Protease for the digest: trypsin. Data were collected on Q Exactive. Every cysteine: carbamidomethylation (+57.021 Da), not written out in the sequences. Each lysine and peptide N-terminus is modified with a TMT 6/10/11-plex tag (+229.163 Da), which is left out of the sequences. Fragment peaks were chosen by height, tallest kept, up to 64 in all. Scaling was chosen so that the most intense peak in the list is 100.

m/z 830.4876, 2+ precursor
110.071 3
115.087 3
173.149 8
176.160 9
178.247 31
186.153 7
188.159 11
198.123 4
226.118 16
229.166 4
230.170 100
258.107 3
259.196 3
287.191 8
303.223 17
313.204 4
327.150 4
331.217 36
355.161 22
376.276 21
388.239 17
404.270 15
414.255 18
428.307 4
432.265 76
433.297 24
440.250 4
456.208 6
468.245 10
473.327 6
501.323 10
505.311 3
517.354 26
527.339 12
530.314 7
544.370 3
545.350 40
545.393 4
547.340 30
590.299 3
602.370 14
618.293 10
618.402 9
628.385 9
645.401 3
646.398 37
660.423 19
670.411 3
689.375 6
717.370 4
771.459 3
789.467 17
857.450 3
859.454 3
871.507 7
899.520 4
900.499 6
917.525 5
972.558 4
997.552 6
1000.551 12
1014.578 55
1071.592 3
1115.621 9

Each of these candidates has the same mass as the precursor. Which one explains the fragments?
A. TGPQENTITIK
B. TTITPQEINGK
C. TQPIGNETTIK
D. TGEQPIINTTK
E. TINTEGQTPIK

B = TTITPQEINGK. Matched b and y ion counts: 3 for A, 14 for B, 2 for C, 3 for D and 2 for E.

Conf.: 0.99
Assignments:
198.123,int(PQ-CO)
226.118,int(PQ)
230.170,whole tag
258.107,int(QE)
303.223,a1
331.217,b1
355.161,int(PQE)
376.276,y1
404.270,a2
414.255,b2-H2O
432.265,b2
433.297,y2
440.250,int(ITPQ)
456.208,int(TPQE)
468.245,int(PQEI)
517.354,a3
527.339,b3-H2O
530.314,y3-NH3
545.350,b3
547.340,y3
618.402,a4
628.385,b4-H2O
646.398,b4
660.423,y4
771.459,y5-H2O
789.467,y5
871.507,b6
899.520,y6-H2O
900.499,y6-NH3
917.525,y6
972.558,a7
997.552,y7-NH3
1000.551,b7
1014.578,y7
1115.621,y8